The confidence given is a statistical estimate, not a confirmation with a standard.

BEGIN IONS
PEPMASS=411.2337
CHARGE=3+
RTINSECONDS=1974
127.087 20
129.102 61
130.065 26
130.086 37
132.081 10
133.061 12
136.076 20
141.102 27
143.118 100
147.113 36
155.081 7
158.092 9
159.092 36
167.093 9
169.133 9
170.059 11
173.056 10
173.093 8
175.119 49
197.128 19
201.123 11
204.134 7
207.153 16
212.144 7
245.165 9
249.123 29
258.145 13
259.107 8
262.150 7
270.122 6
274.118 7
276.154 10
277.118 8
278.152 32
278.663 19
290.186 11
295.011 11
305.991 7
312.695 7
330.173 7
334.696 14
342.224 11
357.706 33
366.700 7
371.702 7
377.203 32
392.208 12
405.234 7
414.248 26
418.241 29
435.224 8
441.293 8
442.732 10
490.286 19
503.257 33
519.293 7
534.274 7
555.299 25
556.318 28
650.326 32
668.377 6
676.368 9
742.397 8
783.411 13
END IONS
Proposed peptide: [+57.0215]-RKVDWLTEK
Estimated probability: 40%
Runners-up: RK[+57.0215]VDWLTEK (confidence 25%); anything else (confidence 35%)
The peaks do not settle the modification site.
Annotation, assuming the first:
  129.102 y1-H2O
  130.086 y1-NH3
  147.113 y1
  159.092 imm. W
  377.203 y3
  556.318 b4
  278.663 b4 2+
  490.286 y4
  258.145 y2-H2O
  342.224 b2
  276.154 y2
  676.368 y5
  742.397 b5
  441.293 b3
  212.144 b3-H2O 2+
  371.702 b5 2+
  330.173 y5-NH3 2+

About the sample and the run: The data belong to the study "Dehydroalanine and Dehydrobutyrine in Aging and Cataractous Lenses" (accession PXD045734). The sample was taken from Homo sapiens. Experimental condition: material: lens fiber cells; extract: urea-insoluble fraction; lens region: cortex. Digestion was done with trypsin. Spectra were acquired by HCD fragmentation; the instrument was Q Exactive.